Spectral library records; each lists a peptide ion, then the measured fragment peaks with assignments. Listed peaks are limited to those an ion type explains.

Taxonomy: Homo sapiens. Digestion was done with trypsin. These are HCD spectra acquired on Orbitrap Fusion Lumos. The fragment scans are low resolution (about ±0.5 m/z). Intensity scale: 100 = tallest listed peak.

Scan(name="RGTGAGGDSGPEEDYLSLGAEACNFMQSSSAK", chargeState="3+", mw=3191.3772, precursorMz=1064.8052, peaks={200.2: (50, "y_2-H2O"), 479.3: (43, "y_5"), 607.3: (26, "y_6"), 672.3: (42, "b_8"), 725.3: (29, "b_15^2"), 738.4: (49, "y_7"), 759.4: (43, "b_9"), 825.5: (30, "b_17^2"), 910.6: (24, "b_19^2"), 981.4: (21, "y_9-H2O"), 999.4: (51, "y_9"), 1042.4: (56, "b_12"), 1043.5: (36, "b_12 13C"), 1102.4: (69, "y_10"), 1103.5: (43, "y_10 13C"), 1171.5: (30, "b_13"), 1172.5: (21, "b_13 13C"), 1173.5: (63, "y_11"), 1284.5: (28, "y_12-H2O or b_26-H2O^2"), 1286.5: (100, "b_14"), 1287.5: (91, "b_14 13C"), 1302.5: (57, "y_12"), 1373.4: (27, "y_13"), 1430.6: (74, "y_14"), 1449.5: (34, "b_15"), 1562.7: (26, "b_16"), 1630.8: (31, "y_16"), 1631.7: (50, "b_17-H2O"), 1632.6: (46, "b_17-H2O 13C")})
P(correct): 0.99

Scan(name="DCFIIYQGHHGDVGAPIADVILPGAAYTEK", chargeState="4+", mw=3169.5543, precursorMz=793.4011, peaks={366.1: (8, "b_3"), 377.2: (4, "y_3"), 418.7: (16, "y_8^2"), 479.1: (11, "b_4"), 480.2: (5, "b_4 13C"), 540.3: (6, "y_4"), 592.2: (4, "b_5"), 611.3: (7, "y_5"), 739.4: (14, "y_7"), 740.4: (6, "y_7 13C"), 807.5: (48, "b_15^2"), 836.4: (68, "y_8"), 837.4: (39, "y_8 13C"), 912.7: (20, "b_17^2"), 948.2: (13, "b_18^2"), 949.4: (21, "y_9"), 1005.7: (100, "b_19^2"), 1055.2: (22, "b_20^2"), 1062.5: (7, "y_10"), 1111.8: (8, "b_21^2"), 1613.7: (10, "b_15"), 1614.7: (10, "b_15 13C")})
P(correct): 0.90